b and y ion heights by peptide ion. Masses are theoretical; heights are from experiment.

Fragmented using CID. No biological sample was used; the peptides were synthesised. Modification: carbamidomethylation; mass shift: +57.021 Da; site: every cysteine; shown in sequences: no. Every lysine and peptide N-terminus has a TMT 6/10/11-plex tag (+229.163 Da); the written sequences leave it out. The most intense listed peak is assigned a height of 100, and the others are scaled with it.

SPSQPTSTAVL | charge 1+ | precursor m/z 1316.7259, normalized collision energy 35
501.287 Th, 3 (b3+)
629.346 Th, 30 (b4+)
688.388 Th, 5 (y7+)
726.398 Th, 1 (b5+)
816.446 Th, 1 (y8+)
827.446 Th, 9 (b6+)
914.478 Th, 11 (b7+)
1000.531 Th, 16 (y10+)
1015.526 Th, 20 (b8+)
1086.563 Th, 51 (b9+)
1185.631 Th, 100 (b10+)

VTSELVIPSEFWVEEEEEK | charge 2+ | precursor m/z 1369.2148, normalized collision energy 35
430.286 Th, 2 (b2+)
505.318 Th, 2 (y2+)
517.318 Th, 4 (b3+)
634.361 Th, 3 (y3+)
646.361 Th, 30 (b4+)
759.445 Th, 46 (b5+)
763.404 Th, 3 (y4+)
858.513 Th, 72 (b6+)
892.446 Th, 4 (y5+)
971.597 Th, 60 (b7+)
1021.489 Th, 6 (y6+)
1120.557 Th, 6 (y7+)
1155.682 Th, 1 (b9+)
1284.725 Th, 2 (b10+)
1306.636 Th, 5 (y8+)
1431.793 Th, 1 (b11+)
1453.705 Th, 6 (y9+)
1582.747 Th, 2 (y10+)
1617.873 Th, 1 (b12+)
1669.779 Th, 4 (y11+)
1716.941 Th, 2 (b13+)
1766.832 Th, 100 (y12+)
1845.984 Th, 2 (b14+)
1879.916 Th, 22 (y13+)
1978.985 Th, 7 (y14+)

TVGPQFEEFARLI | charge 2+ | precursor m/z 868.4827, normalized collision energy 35
331.218 Th, 15 (b1+)
374.721 Th, 4 (y6++)
401.287 Th, 4 (y3+)
430.286 Th, 29 (b2+)
439.243 Th, 1 (y7++)
472.324 Th, 4 (y4+)
487.308 Th, 25 (b3+)
512.777 Th, 2 (y8++)
576.806 Th, 3 (y9++)
584.361 Th, 5 (b4+)
619.393 Th, 23 (y5+)
625.332 Th, 9 (y10++)
653.843 Th, 5 (y11++)
703.377 Th, 13 (y12++)
712.419 Th, 40 (b5+)
746.393 Th, 80 (b11++)
748.435 Th, 34 (y6+)
802.935 Th, 100 (b12++)
877.478 Th, 7 (y7+)
988.530 Th, 29 (b7+)
1024.546 Th, 11 (y8+)
1117.573 Th, 37 (b8+)
1152.605 Th, 5 (y9+)
1249.658 Th, 34 (y10+)
1264.641 Th, 10 (b9+)
1306.679 Th, 57 (y11+)
1335.678 Th, 8 (b10+)
1405.747 Th, 30 (y12+)
1491.779 Th, 2 (b11+)

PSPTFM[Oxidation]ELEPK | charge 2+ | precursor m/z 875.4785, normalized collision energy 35
414.255 Th, 5 (b2+)
473.328 Th, 58 (y2+)
715.455 Th, 5 (y4+)
844.498 Th, 100 (y5+)
1277.629 Th, 26 (b9+)

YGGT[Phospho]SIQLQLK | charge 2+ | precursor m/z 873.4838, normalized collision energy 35
376.276 Th, 26 (y1+)
393.234 Th, 11 (b1+)
450.255 Th, 5 (b2+)
489.360 Th, 19 (y2+)
507.276 Th, 8 (b3+)
617.418 Th, 18 (y3+)
620.349 Th, 4 (y8++)
677.371 Th, 11 (y10++)
688.290 Th, 7 (b4+)
730.502 Th, 24 (y4+)
775.323 Th, 5 (b5+)
858.561 Th, 24 (y5+)
888.407 Th, 6 (b6+)
971.645 Th, 12 (y6+)
1016.465 Th, 11 (b7+)
1058.677 Th, 100 (y7+)
1129.549 Th, 9 (b8+)
1239.691 Th, 2 (y8+)
1257.608 Th, 10 (b9+)
1296.713 Th, 1 (y9+)
1353.734 Th, 6 (y10+)
1370.692 Th, 10 (b10+)

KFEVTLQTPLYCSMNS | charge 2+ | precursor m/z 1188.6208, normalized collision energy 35
587.428 Th, 13 (b1+)
598.196 Th, 3 (y5+)
703.426 Th, 31 (b8++)
734.497 Th, 11 (b2+)
751.953 Th, 11 (b9++)
761.259 Th, 8 (y6+)
808.495 Th, 26 (b10++)
863.539 Th, 15 (b3+)
874.343 Th, 2 (y7+)
890.026 Th, 30 (b11++)
962.608 Th, 21 (b4+)
970.042 Th, 100 (b12++)
971.396 Th, 38 (y8+)
1013.558 Th, 28 (b13++)
1063.655 Th, 21 (b5+)
1072.444 Th, 25 (y9+)
1079.078 Th, 46 (b14++)
1136.099 Th, 100 (b15++)
1176.739 Th, 8 (b6+)
1200.502 Th, 5 (y10+)
1304.798 Th, 49 (b7+)
1313.586 Th, 5 (y11+)
1405.846 Th, 74 (b8+)
1414.634 Th, 3 (y12+)
1513.703 Th, 3 (y13+)
1615.982 Th, 15 (b10+)
1779.046 Th, 15 (b11+)
1939.076 Th, 2 (b12+)

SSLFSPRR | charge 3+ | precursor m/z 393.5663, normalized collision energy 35
166.114 Th, 1 (y2++)
175.119 Th, 33 (y1+)
214.640 Th, 6 (y3++)
258.156 Th, 100 (y4++)
317.202 Th, 5 (b1+)
331.220 Th, 5 (y2+)
331.690 Th, 11 (y5++)
388.232 Th, 83 (y6++)
404.234 Th, 4 (b2+)
428.273 Th, 7 (y3+)
431.748 Th, 6 (y7++)
502.790 Th, 29 (b7++)
515.305 Th, 60 (y4+)
517.318 Th, 24 (b3+)
662.373 Th, 1 (y5+)
664.387 Th, 28 (b4+)

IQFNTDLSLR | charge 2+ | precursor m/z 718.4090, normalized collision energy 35
288.203 Th, 1 (y2+)
343.254 Th, 14 (b1+)
375.235 Th, 3 (y3+)
471.313 Th, 18 (b2+)
488.319 Th, 84 (y4+)
603.346 Th, 4 (y5+)
618.381 Th, 7 (b3+)
704.394 Th, 5 (y6+)
732.424 Th, 7 (b4+)
818.437 Th, 7 (y7+)
833.472 Th, 6 (b5+)
948.499 Th, 100 (b6+)
965.505 Th, 14 (y8+)
1061.583 Th, 10 (b7+)
1093.564 Th, 24 (y9+)
1148.615 Th, 11 (b8+)
1261.699 Th, 6 (b9+)

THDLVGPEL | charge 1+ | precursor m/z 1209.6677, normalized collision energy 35
468.277 Th, 5 (b2+)
583.304 Th, 71 (b3+)
696.388 Th, 53 (b4+)
795.456 Th, 100 (b5+)
852.478 Th, 48 (b6+)
879.457 Th, 8 (y8+)
949.530 Th, 4 (b7+)
1078.573 Th, 43 (b8+)